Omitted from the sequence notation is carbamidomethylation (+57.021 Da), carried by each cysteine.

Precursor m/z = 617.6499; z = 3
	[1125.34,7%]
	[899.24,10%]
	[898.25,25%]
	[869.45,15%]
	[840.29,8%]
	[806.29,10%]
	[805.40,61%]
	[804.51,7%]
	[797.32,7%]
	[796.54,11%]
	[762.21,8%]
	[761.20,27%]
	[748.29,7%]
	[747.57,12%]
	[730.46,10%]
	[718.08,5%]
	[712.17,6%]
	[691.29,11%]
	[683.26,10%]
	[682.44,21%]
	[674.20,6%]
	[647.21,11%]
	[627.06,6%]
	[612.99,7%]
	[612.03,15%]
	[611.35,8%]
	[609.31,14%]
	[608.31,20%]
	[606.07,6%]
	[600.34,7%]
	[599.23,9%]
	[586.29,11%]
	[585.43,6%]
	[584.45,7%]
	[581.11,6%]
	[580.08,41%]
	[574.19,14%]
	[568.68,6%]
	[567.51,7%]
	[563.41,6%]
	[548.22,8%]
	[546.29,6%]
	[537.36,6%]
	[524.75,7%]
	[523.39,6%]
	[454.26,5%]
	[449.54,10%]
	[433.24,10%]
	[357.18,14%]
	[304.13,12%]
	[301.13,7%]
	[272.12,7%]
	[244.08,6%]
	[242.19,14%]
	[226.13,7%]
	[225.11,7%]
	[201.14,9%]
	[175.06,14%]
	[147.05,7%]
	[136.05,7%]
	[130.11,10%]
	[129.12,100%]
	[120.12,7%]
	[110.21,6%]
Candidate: LKDIQQNIHNVDEER [almost certain, 99%]
Modified residues: none | Monoisotopic mass: 1849.9282 Da | Mass error: -0.2 ppm | Matched intensity: 45% | Bonds covered: 13 of 14 | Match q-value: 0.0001 | Precursor neutral mass: 1849.928 Da
Ions assigned:
805.40  y13^2+
580.08  y14^3+
761.20  y6
898.25  y7
682.44  y11-H2O^2+
869.45  y14^2+
357.18  b3
175.06  y1
242.19  b2
304.13  y2
691.29  y11^2+
796.54  y13-H2O^2+
647.21  y5
449.54  y7^2+
433.24  y3
899.24  y7 isotope
762.21  y6 isotope
840.29  b7
548.22  y4
225.11  b2-NH3
1125.34  y9
563.41  y9^2+

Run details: Organisms in this study: Drosophila melanogaster and Homo sapiens. Experimental condition: strain: S2. The digestion used trypsin. The instrument in this experiment was Orbitrap Fusion. Expect fragment mass errors of up to 0.5 m/z.